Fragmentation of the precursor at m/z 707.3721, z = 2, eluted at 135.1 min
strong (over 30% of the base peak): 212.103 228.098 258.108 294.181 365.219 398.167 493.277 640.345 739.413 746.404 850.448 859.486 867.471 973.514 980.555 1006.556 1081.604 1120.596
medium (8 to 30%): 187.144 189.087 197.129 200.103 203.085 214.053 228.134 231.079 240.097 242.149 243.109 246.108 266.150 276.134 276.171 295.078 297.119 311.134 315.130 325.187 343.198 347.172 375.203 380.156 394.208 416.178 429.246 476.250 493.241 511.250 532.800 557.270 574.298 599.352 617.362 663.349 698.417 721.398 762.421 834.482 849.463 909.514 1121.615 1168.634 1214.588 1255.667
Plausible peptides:
1. SASSTLQVFQAFK, probability 99%
Monoisotopic mass: 1412.7300 Da
Precursor mass error: -0.2 ppm
Share of listed intensity explained: 53%
Backbone bonds with an ion: 10 of 12
Source protein: Fido domain-containing protein (CT0678, Q8KEL0)
Precursor neutral mass: 1412.730 Da
Residues whose order the peaks leave open: S1-A2, F12-K13
Peak assignments:
- y2, 294.181
- y3, 365.219
- y4, 493.277
- y5, 640.345
- y6, 739.413
- y7, 867.471
- y8, 980.555
- y9, 1081.604
- y10, 1168.634
- y11, 1255.667
- b3, 246.108
- y2-H2O, 276.171
- y4-NH3, 476.250
- y7-NH3, 850.448
- b3-H2O, 228.098
- b4-H2O, 315.130
- b5-H2O, 416.178
- int. ST, 189.087
- int. QA, 200.103
- int. QV, 228.134
- int. LQ, 242.149
- int. FQ, 276.134
- int. TLQ-H2O, 325.187
- int. TLQ, 343.198
- int. FQA, 347.172
- int. QVF, 375.203
Probably co-isolated: NGAFDPSTIGSVPNVGLM[+15.9949]AQK (3+), giving b3 243.109, y4 493.241, y6 663.349, y7 762.421, y9 973.514

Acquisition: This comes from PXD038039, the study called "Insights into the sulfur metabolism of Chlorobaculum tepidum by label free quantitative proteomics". Sample origin: Chlorobaculum tepidum TLS. Sample details: material: whole cell lysate; time: 40 hours post incubation. Digestion of the proteins employed trypsin. For these spectra the fragmentation method was HCD.